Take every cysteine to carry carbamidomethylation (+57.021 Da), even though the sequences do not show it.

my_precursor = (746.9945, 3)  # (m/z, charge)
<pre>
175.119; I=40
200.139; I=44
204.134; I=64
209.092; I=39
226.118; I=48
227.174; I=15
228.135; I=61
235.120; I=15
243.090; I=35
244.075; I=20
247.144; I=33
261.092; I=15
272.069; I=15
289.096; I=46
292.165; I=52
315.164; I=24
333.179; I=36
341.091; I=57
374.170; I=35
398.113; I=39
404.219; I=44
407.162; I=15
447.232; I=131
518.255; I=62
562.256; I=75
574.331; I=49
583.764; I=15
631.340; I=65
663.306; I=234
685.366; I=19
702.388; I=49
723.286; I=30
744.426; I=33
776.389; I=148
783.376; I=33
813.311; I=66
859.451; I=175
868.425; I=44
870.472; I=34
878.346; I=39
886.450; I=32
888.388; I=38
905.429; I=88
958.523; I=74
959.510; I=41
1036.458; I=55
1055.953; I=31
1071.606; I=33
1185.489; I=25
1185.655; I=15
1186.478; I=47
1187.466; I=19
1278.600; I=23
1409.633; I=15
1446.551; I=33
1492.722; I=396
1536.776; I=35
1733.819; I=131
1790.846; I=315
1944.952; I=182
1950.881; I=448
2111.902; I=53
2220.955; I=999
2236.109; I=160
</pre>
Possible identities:
1. QCCGPARPFEMEITDNTGR [almost certain, 99%]
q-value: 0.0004 | Species: Nematostella vectensis | Neutral mass: 2237.962 Da | Order not shown by the fragments: P5-A6, P8-E10, N16-G18
Marked peaks: y1 (175.12); y4 (447.23); y5 (562.26); y6 (663.31); y7 (776.39); y8 (905.43); y9 (1036.46); y12 (1409.63); y13 2+ (783.38); y15 (1733.82); y16 (1790.85); y17 (1950.88); y18 2+ (1055.95); b2 (289.10); b2-NH3 (272.07); b7-NH3 (813.31); b7-NH3 2+ (407.16); b10-H2O (1185.49); b10-NH3 (1186.48); b12-NH3 (1446.55); b12-H2O 2+ (723.29); internal-GPA (226.12); internal-PFE (374.17)

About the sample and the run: Organism of origin: Nematostella vectensis. Proteins were digested with trypsin. Spectra were acquired on Q Exactive. Peaks come from MaxQuant's processed lists, in which most multiply charged fragments are given as 1+.